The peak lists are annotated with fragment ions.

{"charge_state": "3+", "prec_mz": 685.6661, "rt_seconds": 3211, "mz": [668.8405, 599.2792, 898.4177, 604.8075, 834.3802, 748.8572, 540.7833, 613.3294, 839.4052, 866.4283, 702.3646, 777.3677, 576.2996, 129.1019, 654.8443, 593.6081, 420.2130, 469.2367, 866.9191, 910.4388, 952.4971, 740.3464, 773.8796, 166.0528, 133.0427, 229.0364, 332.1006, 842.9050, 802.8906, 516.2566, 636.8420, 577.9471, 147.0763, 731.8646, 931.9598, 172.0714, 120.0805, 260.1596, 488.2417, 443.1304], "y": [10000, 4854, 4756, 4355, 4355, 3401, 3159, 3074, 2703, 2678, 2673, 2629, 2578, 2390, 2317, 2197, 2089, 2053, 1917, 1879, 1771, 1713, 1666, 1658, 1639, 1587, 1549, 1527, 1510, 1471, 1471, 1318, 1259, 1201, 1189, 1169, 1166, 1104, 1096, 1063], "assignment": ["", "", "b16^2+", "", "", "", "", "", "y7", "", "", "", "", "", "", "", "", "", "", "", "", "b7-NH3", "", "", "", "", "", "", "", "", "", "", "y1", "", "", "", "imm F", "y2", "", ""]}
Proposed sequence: KEIQGNSTFPNNFGFNIQ
Match confidence: possible

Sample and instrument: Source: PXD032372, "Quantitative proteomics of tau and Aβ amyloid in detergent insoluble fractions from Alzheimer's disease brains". The sample was sourced from Homo sapiens. The sample: material: frontal cortex; clinical group: Alzheimer's disease. The peptides result from digestion with Lys-N. The spectra come from Orbitrap Eclipse, and fragmentation was by HCD.